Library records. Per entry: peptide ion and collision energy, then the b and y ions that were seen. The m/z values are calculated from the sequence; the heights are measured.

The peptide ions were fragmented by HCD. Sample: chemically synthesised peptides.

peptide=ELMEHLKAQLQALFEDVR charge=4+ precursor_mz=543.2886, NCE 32
• 175.12 18% y1
• 195.11 2% y3^2
• 243.13 6% b2
• 274.19 85% y2
• 333.17 13% y5^2
• 389.21 22% y3
• 389.71 2% y6^2
• 441.23 3% b7^2
• 441.24 3% b11^3
• 518.26 45% y4
• 540.78 4% b9^2
• 597.32 13% b10^2
• 609.83 3% y10^2
• 645.35 2% y11^2
• 661.35 6% b11^2
• 665.33 100% y5
• 696.87 16% b12^2
• 709.39 4% y12^2
• 753.36 10% b6
• 778.41 16% y6
• 849.45 18% y7
• 952.49 3% b8

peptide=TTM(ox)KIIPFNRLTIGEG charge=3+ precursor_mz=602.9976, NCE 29
• 203.10 14% b2
• 205.08 21% y2
• 262.10 37% y3
• 350.14 12% b3
• 373.21 12% y7^2
• 375.19 15% y4
• 478.23 23% b4
• 552.30 27% y10^2
• 591.32 93% b5
• 609.84 16% b10^2
• 666.38 19% b11^2
• 704.40 60% b6
• 716.90 100% b12^2
• 745.42 26% y7
• 773.44 41% b13^2
• 801.96 100% b14^2
• 802.95 41% y14^2
• 859.46 33% y8
• 866.48 23% b15^2
• 1006.53 18% y9
• 1103.58 55% y10

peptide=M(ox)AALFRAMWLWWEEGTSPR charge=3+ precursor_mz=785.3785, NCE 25
• 175.12 42% y1
• 219.08 21% b2
• 272.17 15% y2
• 290.12 11% b3
• 460.25 15% y4
• 481.22 9% y8^2
• 517.27 35% y5
• 547.77 35% b9^2
• 574.26 20% y9^2
• 604.31 34% b10^2
• 646.32 41% y6
• 697.35 22% b11^2
• 775.36 100% y7
• 908.45 26% b8
• 961.44 92% y8
• 976.47 22% y15^2
• 1033.01 19% y16^2
• 1068.53 26% y17^2
• 1094.53 38% b9
• 1104.05 15% y18^2
• 1147.52 41% y9
• 1207.61 85% b10
• 1260.60 9% y10
• 1393.69 39% b11

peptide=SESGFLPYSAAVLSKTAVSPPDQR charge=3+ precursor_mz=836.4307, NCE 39
• 175.12 11% y1
• 217.08 29% b2
• 303.18 100% y2
• 304.11 5% b3
• 361.14 5% b4
• 418.20 3% y3
• 508.20 4% b5
• 515.26 5% y4
• 612.31 31% y5
• 621.29 2% b6
• 699.34 24% y6
• 798.41 12% y7
• 869.45 15% y8
• 944.00 2% y18^2
• 970.50 22% y9
• 1000.54 1% y19^2
• 1098.59 10% y10
• 1185.62 22% y11
• 1298.71 20% y12
• 1397.77 8% y13
• 1468.81 6% y14
• 1539.85 2% y15
• 1626.88 3% y16

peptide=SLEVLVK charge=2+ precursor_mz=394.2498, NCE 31
• 147.11 27% y1
• 201.12 43% b2
• 246.18 28% y2
• 330.17 8% b3
• 350.73 3% y6^2
• 359.27 21% y3
• 458.33 22% y4
• 587.38 100% y5
• 700.46 9% y6